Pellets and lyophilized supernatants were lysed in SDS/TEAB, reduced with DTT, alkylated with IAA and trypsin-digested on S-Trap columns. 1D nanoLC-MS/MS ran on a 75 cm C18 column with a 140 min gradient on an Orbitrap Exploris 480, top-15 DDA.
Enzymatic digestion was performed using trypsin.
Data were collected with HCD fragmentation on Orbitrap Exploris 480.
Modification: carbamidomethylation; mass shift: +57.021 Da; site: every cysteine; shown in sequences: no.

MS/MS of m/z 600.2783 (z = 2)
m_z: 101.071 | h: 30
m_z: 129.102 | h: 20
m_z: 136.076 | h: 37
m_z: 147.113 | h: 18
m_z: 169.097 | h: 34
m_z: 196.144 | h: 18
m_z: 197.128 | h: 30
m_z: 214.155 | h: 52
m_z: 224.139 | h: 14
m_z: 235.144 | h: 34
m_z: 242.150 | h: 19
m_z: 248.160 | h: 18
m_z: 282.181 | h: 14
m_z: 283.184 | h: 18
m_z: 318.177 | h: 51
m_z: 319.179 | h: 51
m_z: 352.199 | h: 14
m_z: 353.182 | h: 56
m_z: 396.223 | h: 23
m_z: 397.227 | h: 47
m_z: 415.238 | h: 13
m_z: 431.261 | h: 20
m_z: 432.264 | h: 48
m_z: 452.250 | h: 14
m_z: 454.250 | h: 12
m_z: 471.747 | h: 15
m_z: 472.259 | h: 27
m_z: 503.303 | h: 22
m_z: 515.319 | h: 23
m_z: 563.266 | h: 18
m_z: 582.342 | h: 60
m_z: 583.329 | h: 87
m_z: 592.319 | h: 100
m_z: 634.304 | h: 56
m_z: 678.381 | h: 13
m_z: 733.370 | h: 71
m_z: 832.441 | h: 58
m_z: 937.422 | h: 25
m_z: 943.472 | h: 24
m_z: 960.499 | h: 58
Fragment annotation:
147.113 y1
937.422 y8
129.102 y1-H2O
235.144 a2
136.076 imm. Y
Match: VYNSALNMCK - 0.60
Measured neutral mass: 1198.542 Da